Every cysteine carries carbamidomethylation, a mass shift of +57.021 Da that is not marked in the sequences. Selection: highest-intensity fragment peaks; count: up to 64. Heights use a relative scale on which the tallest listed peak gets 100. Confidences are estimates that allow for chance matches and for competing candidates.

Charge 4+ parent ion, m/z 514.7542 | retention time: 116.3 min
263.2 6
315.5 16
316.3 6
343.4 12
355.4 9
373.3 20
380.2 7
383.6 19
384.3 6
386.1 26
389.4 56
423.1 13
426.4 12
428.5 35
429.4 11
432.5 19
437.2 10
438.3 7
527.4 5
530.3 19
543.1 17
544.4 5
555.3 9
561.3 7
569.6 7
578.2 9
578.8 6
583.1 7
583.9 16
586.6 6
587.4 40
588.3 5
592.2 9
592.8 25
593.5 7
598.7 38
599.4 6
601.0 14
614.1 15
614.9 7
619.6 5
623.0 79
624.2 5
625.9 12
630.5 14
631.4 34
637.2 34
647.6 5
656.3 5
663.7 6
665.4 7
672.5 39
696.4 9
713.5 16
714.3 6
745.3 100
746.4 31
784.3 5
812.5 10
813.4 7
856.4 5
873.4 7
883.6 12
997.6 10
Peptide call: FDLHSLVANWQN[Deamidated]SSTHAK, probability 90%
Chemical formula: C91H134N26O29 | Monoisotopic mass: 2054.9810 Da | Mass error: +3.2 ppm | Matched intensity: 52% | Bond coverage: 11 of 17 | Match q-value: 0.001 | From protein: Serine protein kinase (B9G79_17180, A0A1Z3NCL3) | Location: 5-22 | Protein's organism: Bdellovibrio bacteriovorus | Residues whose order the peaks leave open: L3-L6, S14-T15, H16-K18
Annotation: b2 at 263.2, y3 at 355.4, y7++ at 373.3, y8++ at 437.2, y9++ at 530.3, y5 at 543.1, y10++ at 587.4, b10++ at 592.2, y16+++ at 598.7, y11++ at 623.0, y6 at 630.5, y17+++ at 637.2, b11++ at 656.3, y12++ at 672.5, b6 at 713.5, b6 M+1 at 714.3, y7 at 745.3, y7 M+1 at 746.4, b7 at 812.5, y8-NH3 at 856.4, y8 at 873.4, b8 at 883.6, b9 at 997.6

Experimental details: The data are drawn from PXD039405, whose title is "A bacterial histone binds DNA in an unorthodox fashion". Experimental condition: organism: Bdellovibrio bacteriovorus; material: cells; extract: sucrose gradient top fraction (soluble cytosolic proteins); method: LTQ Orbitrap Velos, CID, 120 min stepped gradient. The sample was digested using trypsin. Fragmented by CID. Fragments were measured at unit resolution, so match them within 0.5 m/z.